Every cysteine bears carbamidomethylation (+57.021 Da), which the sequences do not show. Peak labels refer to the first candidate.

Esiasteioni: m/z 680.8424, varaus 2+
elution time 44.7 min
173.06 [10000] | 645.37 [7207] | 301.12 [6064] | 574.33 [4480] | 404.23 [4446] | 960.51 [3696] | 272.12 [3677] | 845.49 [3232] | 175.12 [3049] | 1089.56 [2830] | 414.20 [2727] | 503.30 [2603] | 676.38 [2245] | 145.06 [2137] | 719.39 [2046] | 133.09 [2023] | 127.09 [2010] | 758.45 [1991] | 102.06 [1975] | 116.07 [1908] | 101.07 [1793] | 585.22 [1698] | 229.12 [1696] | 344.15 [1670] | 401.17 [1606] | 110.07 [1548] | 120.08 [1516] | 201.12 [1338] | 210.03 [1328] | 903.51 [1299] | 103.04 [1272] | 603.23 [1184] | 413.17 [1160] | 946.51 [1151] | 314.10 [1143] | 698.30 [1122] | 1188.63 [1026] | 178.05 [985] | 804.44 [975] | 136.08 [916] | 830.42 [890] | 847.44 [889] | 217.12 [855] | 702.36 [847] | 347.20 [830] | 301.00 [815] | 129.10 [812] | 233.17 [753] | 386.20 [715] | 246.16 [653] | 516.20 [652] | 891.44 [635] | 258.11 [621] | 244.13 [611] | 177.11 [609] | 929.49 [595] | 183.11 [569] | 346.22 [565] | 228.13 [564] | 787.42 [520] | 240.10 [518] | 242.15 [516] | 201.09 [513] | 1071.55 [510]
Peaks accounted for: y1 +R (175.12); y2 +A (246.16); y3 +T (347.20); y4 +G (404.23); y5 +V (503.30); y6 +A (574.33); y7 +A (645.37); y8 +L (758.45); y9 +S (845.49); y10 +D (960.51); y11 +E (1089.56); y12 +V (1188.63); b1 +(carb)-E (173.06); b2 +V (272.12); b3 +E (401.17); b4 +D (516.20); b5 +S (603.23); y11-H2O (1071.55); b5-H2O (585.22); b6-H2O (698.30); a1 (145.06); a2 (244.13); internal-SL-H2O (183.11); internal-SL (201.12); internal-AVG (228.13); internal-VE (229.12); internal-AAV (242.15); internal-VED (344.15); imm E (102.06)
Best hit: (carb)-EVEDSLAAVGTAR (90%)
Modifications: carbamylation on the N-terminus
Monoisotopic mass: 1359.6630 Da
Mass error: +5.3 ppm
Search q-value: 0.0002
From protein: Outer membrane protein OprM (oprM, A0A0S4KS28)
Species: Candidatus Nitrospira
Order not shown by the fragments: none

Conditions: Species of origin: Candidatus Nitrospira inopinata. Digestion of the proteins employed trypsin. Recorded with HCD fragmentation (instrument: Q Exactive HF).